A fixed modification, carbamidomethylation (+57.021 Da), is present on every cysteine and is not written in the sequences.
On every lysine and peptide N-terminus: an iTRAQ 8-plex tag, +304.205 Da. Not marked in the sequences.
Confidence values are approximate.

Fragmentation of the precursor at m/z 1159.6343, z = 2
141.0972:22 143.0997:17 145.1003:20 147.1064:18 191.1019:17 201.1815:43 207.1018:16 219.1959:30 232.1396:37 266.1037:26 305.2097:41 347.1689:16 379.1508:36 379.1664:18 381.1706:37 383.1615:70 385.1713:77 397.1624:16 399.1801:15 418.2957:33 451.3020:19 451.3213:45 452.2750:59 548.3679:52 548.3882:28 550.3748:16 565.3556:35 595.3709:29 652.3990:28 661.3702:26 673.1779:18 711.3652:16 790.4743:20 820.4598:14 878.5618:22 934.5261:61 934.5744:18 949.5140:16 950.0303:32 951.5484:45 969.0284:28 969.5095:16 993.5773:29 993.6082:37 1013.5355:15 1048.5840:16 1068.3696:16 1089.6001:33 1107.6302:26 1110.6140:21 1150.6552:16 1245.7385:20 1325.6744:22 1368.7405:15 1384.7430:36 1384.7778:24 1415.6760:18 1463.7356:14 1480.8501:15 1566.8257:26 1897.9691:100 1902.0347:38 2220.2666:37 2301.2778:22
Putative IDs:
* FLSLLDNYNPNQGSK - 99%
Modified residues: only the fixed ones
Explained intensity: 25%
Cleavages seen: 10 of 14
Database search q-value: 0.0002
Precursor neutral mass: 2317.254 Da
Peak labels: {"305.21": "cleaved tag", "451.32": "y1", "452.28": "b1", "565.36": "b2", "595.37": "y3", "652.40": "b3", "820.46": "y5-NH3", "878.56": "b5", "934.53": "y6", "993.58": "b6", "1048.58": "y7", "1107.63": "b7", "1325.67": "y9", "1384.74": "b9"}

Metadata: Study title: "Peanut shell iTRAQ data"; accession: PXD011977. The sample was taken from Arachis hypogaea. Recorded for this sample: run type: fraction series; material: shell; extract: high-pH reversed-phase peptide fraction; itraq channels: mixed treatment conditions. The proteins were cleaved with trypsin. The instrument used was TripleTOF 5600.